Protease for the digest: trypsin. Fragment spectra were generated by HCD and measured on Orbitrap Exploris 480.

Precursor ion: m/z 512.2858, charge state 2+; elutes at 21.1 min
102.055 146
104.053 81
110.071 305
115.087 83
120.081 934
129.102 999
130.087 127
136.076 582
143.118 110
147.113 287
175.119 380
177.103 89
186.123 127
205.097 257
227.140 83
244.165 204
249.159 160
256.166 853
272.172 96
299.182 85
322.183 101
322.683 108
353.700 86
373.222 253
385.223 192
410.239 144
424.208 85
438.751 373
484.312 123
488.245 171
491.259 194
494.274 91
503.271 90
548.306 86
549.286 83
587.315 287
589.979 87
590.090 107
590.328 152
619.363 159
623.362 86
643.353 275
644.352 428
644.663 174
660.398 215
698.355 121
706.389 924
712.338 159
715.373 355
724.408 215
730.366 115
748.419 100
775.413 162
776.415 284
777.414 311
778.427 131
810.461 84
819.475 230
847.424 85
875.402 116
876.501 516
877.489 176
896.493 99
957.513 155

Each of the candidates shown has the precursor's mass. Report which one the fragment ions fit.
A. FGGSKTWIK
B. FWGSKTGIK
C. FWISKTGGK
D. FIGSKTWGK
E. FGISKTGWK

E. Matching b and y ions: 6 for A, 3 for B, 3 for C, 7 for D and 10 for E.

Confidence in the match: 0.99
What each peak is:
- immonium F, 120.081
- y1-H2O, 129.102
- y1-NH3, 130.087
- y1, 147.113
- a2, 177.103
- b2, 205.097
- y6 2+, 353.700
- y7 2+, 410.239
- y8 2+, 438.751
- y4, 491.259
- p-H2O 2+, 503.271
- y5, 619.363
- y6, 706.389
- y7, 819.475
- y8, 876.501
Another precursor seems to contribute: IYTRFSGYVGGKQVDTPR (4+), giving y1 175.119, y2 272.172, y3 373.222, y4 488.245, y5 587.315, y6 715.373, y9 957.513